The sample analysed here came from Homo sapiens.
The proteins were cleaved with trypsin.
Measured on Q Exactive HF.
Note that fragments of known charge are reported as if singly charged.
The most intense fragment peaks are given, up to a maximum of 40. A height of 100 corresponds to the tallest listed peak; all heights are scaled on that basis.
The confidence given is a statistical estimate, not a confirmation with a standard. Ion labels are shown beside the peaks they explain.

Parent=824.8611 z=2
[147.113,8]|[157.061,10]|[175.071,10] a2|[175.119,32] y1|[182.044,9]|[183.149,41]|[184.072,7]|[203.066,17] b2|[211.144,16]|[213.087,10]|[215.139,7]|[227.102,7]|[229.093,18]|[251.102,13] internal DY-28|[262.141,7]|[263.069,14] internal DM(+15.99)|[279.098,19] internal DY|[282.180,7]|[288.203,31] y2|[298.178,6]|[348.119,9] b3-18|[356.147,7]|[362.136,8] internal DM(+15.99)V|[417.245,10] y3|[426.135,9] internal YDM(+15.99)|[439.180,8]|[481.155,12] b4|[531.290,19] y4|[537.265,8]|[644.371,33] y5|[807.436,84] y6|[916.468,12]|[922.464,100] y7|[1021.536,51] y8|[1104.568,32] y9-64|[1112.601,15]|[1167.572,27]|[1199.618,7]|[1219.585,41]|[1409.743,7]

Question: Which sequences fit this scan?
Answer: SDYDM(+15.99)VDYLNELR
Est. probability: 0.99

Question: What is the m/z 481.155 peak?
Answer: Peak m/z 481.155 -> b4: the first 4 residues (SDYD), charge 1+.

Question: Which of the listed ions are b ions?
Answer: b2 and b4.

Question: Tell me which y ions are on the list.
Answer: y1, y2, y3, y4, y5, y6, y7 and y8.

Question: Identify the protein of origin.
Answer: Importin subunit beta-1 (KPNB1, Q14974), residues 750 to 762.